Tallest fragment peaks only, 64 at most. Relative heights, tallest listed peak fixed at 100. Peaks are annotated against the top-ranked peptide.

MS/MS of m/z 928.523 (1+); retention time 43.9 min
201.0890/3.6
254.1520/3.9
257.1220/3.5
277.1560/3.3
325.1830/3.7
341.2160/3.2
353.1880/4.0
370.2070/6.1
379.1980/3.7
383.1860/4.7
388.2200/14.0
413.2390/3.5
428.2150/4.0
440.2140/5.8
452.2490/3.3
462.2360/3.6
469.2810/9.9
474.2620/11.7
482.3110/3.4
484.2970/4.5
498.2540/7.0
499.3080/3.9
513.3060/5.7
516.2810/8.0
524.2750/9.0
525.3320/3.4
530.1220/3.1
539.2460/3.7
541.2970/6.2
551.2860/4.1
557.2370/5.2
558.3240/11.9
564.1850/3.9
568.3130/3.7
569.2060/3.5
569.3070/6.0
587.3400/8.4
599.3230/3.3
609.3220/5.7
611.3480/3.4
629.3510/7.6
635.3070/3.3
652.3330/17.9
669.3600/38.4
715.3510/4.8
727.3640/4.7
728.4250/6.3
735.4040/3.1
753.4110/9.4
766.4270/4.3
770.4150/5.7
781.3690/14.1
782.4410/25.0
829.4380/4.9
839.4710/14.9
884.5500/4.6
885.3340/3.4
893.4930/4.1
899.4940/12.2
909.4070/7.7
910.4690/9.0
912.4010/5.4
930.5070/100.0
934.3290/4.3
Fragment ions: 669.3600 = b6, 782.4410 = b7, 652.3330 = b6-NH3, 839.4710 = b8, 388.2200 = y4, 469.2810 = int VLQQ, 524.2750 = b5-NH3, 516.2810 = y5, 629.3510 = y6, 728.4250 = y7, 541.2970 = b5, 370.2070 = y4-H2O, 513.3060 = a5, 201.0890 = b2, 413.2390 = b4, 341.2160 = int VLQ
First choice: AEVLQQLGA
Assignment confidence: 99%
Modifications: none; Elemental formula: C40H69N11O14; Matched intensity: 34%; Backbone bonds with an ion: 7 of 8; From protein: All-trans-retinol 13,14-reductase (RETSAT, Q6NUM9); Protein positions: 243-251; Observed mass: 927.516 Da; Residues whose order the peaks leave open: A1-E2

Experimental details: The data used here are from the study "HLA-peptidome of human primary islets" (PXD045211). The biological material was derived from Homo sapiens. Sample conditions: material: pancreatic islets; clinical group: non-diabetic donor; treatment: none (untreated); extract: HLA class I-bound peptides (W6/32 immunoprecipitation). These peptides were analyzed without prior protease digestion. The experiment used timsTOF SCP as its mass spectrometer.